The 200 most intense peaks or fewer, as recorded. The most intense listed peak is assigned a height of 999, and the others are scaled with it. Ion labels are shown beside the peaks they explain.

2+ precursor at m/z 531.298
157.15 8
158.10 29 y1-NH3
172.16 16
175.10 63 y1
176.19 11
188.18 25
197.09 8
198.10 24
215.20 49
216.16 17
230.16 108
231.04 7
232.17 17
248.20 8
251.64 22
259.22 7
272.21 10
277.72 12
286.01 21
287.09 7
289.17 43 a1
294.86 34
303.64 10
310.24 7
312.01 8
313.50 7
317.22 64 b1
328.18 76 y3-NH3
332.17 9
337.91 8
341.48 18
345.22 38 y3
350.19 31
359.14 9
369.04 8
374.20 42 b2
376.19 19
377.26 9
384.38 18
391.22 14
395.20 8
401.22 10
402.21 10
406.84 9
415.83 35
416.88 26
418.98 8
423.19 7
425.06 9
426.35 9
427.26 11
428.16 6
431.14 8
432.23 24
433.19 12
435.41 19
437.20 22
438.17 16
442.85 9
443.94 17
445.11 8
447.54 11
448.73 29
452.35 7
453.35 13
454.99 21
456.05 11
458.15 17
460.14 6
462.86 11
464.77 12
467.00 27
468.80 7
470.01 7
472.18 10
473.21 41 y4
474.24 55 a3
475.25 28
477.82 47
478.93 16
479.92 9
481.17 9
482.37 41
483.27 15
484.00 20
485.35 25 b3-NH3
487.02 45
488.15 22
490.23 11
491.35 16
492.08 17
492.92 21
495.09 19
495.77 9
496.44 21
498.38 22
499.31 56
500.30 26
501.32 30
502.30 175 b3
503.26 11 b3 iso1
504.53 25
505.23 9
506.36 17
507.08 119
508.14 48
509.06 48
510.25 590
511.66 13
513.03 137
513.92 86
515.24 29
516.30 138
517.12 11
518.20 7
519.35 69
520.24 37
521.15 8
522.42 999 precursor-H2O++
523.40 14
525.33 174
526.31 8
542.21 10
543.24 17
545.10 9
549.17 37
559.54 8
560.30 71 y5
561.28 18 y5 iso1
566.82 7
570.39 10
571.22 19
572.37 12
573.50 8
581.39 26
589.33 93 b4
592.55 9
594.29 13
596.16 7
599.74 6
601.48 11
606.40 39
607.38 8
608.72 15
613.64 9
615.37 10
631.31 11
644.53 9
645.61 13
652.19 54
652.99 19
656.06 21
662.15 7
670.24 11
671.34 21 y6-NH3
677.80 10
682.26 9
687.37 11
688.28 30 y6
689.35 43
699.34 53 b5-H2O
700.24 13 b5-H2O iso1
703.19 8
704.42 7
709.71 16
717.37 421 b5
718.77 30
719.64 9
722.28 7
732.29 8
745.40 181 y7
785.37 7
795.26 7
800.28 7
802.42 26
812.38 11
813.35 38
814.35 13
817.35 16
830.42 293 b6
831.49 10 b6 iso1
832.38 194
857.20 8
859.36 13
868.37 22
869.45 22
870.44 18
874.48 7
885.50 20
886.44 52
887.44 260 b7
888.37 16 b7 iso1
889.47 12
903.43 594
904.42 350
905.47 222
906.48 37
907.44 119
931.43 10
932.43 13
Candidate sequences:
* (+229.16)-SGQSQLGR, 0.99
Mods: a TMT 6/10/11-plex tag on the N-terminus; Theoretical neutral mass: 1060.5828 Da; Matched intensity: 36%; Backbone bonds with an ion: 7 of 7; Source protein: Phosphoenolpyruvate carboxykinase, cytosolic [GTP] (Pck1, P07379); Protein's organism: Rattus norvegicus; Order taken from the database: none

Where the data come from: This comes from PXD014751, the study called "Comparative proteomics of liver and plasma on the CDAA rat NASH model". The sample was prepared from Rattus norvegicus. Sample details: strain: Han Wistar (RjHan:WI); time: 12 weeks on diet; diet: CDAA and CSAA animals mixed in one TMT plex. Digest: trypsin. Instrument: Orbitrap Fusion Lumos, CID. Expect fragment mass errors of up to 0.5 m/z.